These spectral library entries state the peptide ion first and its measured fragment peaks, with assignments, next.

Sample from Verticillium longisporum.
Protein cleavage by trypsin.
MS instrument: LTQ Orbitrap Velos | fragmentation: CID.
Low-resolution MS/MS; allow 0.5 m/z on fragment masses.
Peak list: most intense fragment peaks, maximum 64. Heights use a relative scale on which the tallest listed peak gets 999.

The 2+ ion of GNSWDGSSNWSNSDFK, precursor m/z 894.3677
473.2	34	?
496.4	42	y4
551.3	35	?
603.2	47	?
604.2	36	?
610.2	93	y5
621.4	63	?
622.4	50	?
675.3	64	?
687.4	47	b7-NH3
693.5	47	?
697.3	233	y6
715.8	78	?
716.6	61	?
717.6	84	?
720.5	34	?
723.4	35	?
734.5	136	?
735.5	41	?
765.6	97	y13++
769.5	39	?
780.0	40	?
787.4	174	?
788.3	305	?
805.3	340	?
806.4	137	?
809.1	86	y14++
821.0	35	?
849.7	46	?
866.9	50	?
868.0	57	?
868.7	78	?
870.4	35	?
871.6	86	?
875.4	39	?
876.6	321	?
877.6	39	?
883.5	109	y7
884.4	129	?
980.4	999	y8-NH3
981.4	827	?
982.6	83	?
997.4	73	y8
1050.7	37	?
1051.4	458	?
1052.5	524	?
1073.6	50	?
1084.5	108	y9
1091.5	61	b10
1127.5	42	?
1128.4	57	?
1164.5	144	?
1165.6	178	?
1178.6	48	b11
1211.5	33	y11-NH3
1228.0	43	?
1228.6	182	y11
1292.6	39	b12
1327.8	40	?
1328.6	81	?
1343.5	99	y12
1429.1	55	?
1429.8	61	?
1494.2	61	?
How sure: 0.99